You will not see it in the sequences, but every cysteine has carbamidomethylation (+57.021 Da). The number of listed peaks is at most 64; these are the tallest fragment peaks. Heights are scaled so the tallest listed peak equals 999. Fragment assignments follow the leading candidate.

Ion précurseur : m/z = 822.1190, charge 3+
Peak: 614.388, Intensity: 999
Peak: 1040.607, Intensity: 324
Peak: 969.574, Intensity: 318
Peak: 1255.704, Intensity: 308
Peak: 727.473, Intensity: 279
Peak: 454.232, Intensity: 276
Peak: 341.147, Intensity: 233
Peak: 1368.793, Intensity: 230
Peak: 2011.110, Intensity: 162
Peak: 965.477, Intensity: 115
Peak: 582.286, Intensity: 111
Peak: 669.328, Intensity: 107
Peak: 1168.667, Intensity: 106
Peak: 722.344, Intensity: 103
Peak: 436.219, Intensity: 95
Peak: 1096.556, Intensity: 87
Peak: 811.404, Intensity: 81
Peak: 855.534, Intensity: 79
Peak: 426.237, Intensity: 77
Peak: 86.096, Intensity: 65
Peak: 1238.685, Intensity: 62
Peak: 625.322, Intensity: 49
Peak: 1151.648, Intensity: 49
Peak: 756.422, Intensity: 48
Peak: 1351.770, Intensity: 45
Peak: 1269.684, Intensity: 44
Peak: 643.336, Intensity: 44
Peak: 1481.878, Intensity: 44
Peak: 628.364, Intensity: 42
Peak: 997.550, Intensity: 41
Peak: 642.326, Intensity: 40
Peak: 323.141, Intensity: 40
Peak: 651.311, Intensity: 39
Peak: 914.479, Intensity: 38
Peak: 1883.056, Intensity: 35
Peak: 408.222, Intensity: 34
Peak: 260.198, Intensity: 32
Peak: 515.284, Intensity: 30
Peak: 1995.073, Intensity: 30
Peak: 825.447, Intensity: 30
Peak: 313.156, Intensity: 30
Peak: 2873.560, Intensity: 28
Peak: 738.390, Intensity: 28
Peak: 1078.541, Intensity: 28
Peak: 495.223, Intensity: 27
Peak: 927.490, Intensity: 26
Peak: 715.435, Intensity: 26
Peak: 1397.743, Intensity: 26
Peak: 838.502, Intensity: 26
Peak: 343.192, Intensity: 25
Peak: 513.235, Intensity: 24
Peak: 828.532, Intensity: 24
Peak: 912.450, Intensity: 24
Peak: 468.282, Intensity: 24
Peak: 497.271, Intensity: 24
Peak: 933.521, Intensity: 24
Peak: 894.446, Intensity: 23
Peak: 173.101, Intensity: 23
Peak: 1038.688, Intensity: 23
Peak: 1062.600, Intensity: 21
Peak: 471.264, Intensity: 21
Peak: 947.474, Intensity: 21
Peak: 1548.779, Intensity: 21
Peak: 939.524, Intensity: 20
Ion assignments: {"imm L/I": 86.096, "y2": 260.198, "a3": 313.156, "b3-H2O": 323.141, "b3": 341.147, "a4": 426.237, "b4-H2O": 436.219, "b4": 454.232, "internal PSAVL": 468.282, "b5": 582.286, "y6": 614.388, "y12 2+": 628.364, "b6-H2O": 651.311, "b6": 669.328, "b7-H2O": 722.344, "y7": 727.473, "b8": 811.404, "y8-NH3": 838.502, "y8": 855.534, "b9-H2O": 894.446, "b9": 912.450, "y19-NH3 2+": 933.521, "b10-H2O": 965.477, "y9": 969.574, "y20-NH3 2+": 997.550, "y10": 1040.607, "y21 2+": 1062.600, "b11-H2O": 1078.541, "b11": 1096.556, "y11-NH3": 1151.648, "y11": 1168.667, "y12-NH3": 1238.685, "y12": 1255.704, "y13-NH3": 1351.770, "y13": 1368.793, "y14": 1481.878, "y19": 1883.056, "y20": 2011.110}
Best match: (pyro)-QQTLQSAATAILSQANQLPSAVLK, probability 99%
Mods: cyclisation to pyroglutamate on the N-terminus
Share of listed intensity explained: 86%
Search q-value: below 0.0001
Source protein: Flagellin (fliC, A0A5E6Q6T3)
Protein positions: 448-471
Organism: Pseudomonas fluorescens
Residues whose order the peaks leave open: Q1-T3, P19-V22, L23-K24

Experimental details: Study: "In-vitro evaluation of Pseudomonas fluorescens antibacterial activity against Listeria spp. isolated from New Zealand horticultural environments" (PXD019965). Origin (species): Pseudomonas fluorescens. Recorded for this sample: material: cells; medium: BHI broth; time: 24 h growth; extract: whole-cell lysate, tryptic digest. The proteins had been digested by trypsin. Which instrument? TripleTOF 6600.